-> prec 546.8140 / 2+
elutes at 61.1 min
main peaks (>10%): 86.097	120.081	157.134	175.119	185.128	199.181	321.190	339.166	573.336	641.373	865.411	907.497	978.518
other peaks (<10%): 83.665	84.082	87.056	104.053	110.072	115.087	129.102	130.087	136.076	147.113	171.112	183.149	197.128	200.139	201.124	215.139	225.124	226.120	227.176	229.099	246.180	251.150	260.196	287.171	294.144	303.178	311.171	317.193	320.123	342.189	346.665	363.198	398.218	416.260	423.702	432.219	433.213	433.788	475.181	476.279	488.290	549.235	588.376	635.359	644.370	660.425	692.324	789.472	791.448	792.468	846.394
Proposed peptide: [-17.0265]-QLNLPQIQR (0.98)
Molecular formula: C48H81N15O14
Theoretical neutral mass: 1091.6087 Da
Backbone bonds with an ion: 6 of 8
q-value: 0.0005
Organism: Psylliodes chrysocephalus
Measured neutral mass: 1091.613 Da
Stretches of unproven order: Q1-L2, P5-Q6
Explained peaks: 175.119 = y1, 303.178 = y2, 416.260 = y3, 641.373 = y5, 321.190 = y5^2, 225.124 = b2, 339.166 = b3, 197.128 = a2, 311.171 = a3, 226.120 = int. PQ, 86.097 = immonium L/I, 87.056 = immonium N

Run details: Sample organism: Psylliodes chrysocephalus. Sample details: material: whole body, adult females (pool of 4). Protein digestion was performed with trypsin. Acquisition details: instrument Q Exactive, fragmentation HCD.